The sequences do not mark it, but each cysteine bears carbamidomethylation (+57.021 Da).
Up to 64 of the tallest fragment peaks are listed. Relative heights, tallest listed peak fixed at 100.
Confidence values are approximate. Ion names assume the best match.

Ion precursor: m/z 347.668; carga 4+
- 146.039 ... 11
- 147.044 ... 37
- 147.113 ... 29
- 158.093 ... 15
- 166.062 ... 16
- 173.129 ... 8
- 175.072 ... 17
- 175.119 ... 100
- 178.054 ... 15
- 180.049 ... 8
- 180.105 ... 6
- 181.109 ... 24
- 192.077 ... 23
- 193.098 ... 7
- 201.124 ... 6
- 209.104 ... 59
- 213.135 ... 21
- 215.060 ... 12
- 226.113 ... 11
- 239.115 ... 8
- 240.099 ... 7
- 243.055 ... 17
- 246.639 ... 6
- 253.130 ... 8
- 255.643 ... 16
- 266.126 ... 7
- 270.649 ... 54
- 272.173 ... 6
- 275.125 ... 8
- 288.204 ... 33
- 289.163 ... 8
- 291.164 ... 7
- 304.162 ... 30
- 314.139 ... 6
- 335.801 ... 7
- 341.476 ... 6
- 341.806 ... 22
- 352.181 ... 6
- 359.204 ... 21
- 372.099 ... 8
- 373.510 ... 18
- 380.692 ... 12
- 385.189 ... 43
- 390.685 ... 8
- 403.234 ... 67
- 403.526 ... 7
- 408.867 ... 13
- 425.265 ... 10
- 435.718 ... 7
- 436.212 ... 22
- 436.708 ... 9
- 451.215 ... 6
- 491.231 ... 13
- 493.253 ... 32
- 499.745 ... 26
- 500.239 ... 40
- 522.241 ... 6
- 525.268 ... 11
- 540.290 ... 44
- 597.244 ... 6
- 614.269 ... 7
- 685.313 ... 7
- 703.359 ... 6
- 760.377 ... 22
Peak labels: 175.119 = y1; 304.162 = y2; 403.234 = y3; 540.290 = y4; 270.649 = y4^2; 703.359 = y5; 352.181 = y5^2; 760.377 = y6; 380.692 = y6^2; 385.189 = y9^3; 408.867 = y10^3; 685.313 = b6; 158.093 = y1-NH3; 435.718 = y7-H2O^2; 436.212 = y7-NH3^2; 499.745 = y8-H2O^2; 500.239 = y8-NH3^2; 181.109 = internal AH-CO; 209.104 = internal AH; 266.126 = internal HQ
Peptide: YAHQQGYHVER
Conf.: 99%
Alternatives: none in contention
Mods: none; Calculated mass: 1386.6429 Da; Backbone bonds with an ion: 8 of 10; Source protein: Isoleucine--tRNA ligase, cytoplasmic (A0A8R2ANA7); Position in protein: 105-115; Protein's organism: Bombyx mori; Measured neutral mass: 1386.643 Da

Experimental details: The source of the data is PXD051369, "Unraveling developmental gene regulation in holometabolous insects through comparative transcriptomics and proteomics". The sample comes from Bombyx mori. The digesting enzyme was trypsin. Run on Orbitrap Exploris 480, fragmented with HCD.